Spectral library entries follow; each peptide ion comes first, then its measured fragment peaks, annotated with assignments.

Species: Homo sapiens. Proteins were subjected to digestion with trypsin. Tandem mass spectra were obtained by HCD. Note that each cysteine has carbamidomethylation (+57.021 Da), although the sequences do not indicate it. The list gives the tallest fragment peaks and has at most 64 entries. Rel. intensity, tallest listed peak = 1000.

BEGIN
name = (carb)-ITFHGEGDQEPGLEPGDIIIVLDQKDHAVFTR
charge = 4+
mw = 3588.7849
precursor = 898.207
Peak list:
120.080|90 F immonium
129.102|419 a1
155.081|425 int PG
157.097|134 b1
175.119|124 y1
240.170|196
241.081|92
258.144|108 b2
268.165|307 int PGL
270.108|371 int PGD
351.201|107
355.196|263
369.212|205
381.139|104
383.191|467 int PGDI
387.095|93
397.206|686 int EPGL
423.234|183 y3
468.280|131
496.275|352 int PGDII
542.269|186 b4
593.339|100 y5
609.358|241 int PGDIII
665.347|125 y11^2+
679.707|124 y18^3+
708.427|137
714.880|159 y12^2+
728.332|160 b6
730.397|316 y6
753.281|130
771.423|187 y13^2+
771.924|220 y13^2+ isotope
779.390|115
811.774|187 y22^3+
827.966|230 y14^2+
845.422|222 y7
872.350|121
884.506|131 y15^2+
885.005|156 y15^2+ isotope
900.386|317 b8
970.532|89 y17^2+
973.521|144 y8
1001.391|141
1010.554|95
1019.056|1000 y18^2+
1028.439|380 b9
1062.043|179
1083.577|172 y19^2+
1101.576|256 y9
1111.578|182
1114.478|153
1129.478|98
1140.457|102 b10-NH3
1157.481|853 b10
1169.131|171
1216.604|290 y10
1217.156|308 y22^2+
1217.641|328
1311.556|197 b12
1312.543|107
1329.686|417 y11
1428.758|399 y12
1541.839|289 y13
1654.922|132 y14
END
Confidence in the match: confident

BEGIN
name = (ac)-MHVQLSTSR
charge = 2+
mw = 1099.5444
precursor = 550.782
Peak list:
110.072|607 H immonium
120.081|99
129.103|117
133.061|27
136.076|241
146.063|22 a1
147.113|67
167.056|23
175.119|111 y1
183.149|57
187.107|67
204.134|116
209.140|120 int HV-CO
215.139|46
225.043|27
227.102|56
237.135|127 int HV
239.095|173
240.095|54
243.133|76
245.125|26 y2-NH3
251.103|259
262.118|65
265.117|50
267.097|29
283.121|27 a2
293.076|22
293.109|64 b2-H2O
295.102|74
299.061|25
311.117|813 b2
313.113|22
367.198|51
369.121|49
382.190|65 a3
410.186|209 b3
450.232|203 y4
464.255|716 y8^2+
496.242|40
505.236|105
511.244|26
511.729|51
519.294|82
520.243|360
538.245|134 b4
541.774|162 precursor-H2O^2+
542.272|183 precursor-NH3^2+
563.316|295 y5
618.329|22
625.280|59
647.316|47
651.329|22 b5
673.361|94 y6-H2O
674.344|105 y6-NH3
691.374|1000 y6
718.851|27
719.351|67
731.405|25
747.285|67
788.344|26
790.443|788 y7
810.398|71
860.379|57
927.501|51 y8
END
Confidence in the match: confident